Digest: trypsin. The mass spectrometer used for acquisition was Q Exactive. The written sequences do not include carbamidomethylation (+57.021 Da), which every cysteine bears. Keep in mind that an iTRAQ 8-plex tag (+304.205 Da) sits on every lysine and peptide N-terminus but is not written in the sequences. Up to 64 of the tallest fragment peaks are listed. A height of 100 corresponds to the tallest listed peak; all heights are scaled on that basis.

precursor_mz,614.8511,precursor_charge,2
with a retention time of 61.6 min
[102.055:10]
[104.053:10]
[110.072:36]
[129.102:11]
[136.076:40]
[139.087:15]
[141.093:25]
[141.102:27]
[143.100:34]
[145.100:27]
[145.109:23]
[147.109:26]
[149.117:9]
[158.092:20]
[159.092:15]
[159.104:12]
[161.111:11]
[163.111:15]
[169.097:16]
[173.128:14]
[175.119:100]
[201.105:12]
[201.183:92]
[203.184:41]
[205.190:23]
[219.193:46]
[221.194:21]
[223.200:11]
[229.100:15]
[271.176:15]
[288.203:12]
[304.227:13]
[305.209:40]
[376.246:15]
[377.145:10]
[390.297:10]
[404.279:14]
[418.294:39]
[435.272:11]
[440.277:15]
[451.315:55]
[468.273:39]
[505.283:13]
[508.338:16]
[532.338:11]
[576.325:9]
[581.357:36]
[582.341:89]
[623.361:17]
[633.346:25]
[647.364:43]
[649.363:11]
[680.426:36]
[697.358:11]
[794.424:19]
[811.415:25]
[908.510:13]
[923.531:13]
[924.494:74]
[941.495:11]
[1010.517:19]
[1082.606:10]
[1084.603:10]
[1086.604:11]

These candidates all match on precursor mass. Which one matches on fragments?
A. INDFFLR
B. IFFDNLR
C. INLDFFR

A, sequence INDFFLR. Matched ions (b and y): 11 for A, 5 for B and 5 for C.

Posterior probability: 99%
Marked peaks:
ion	m/z
y1	175.119
y2	288.203
y3	435.272
y4	582.341
y5	697.358
y6	811.415
b1	418.294
b2	532.338
b3	647.364
b4	794.424
b5	941.495
y1-NH3	158.092
y2-NH3	271.176
b5-NH3	924.494
a1	390.297
int. NDF	377.145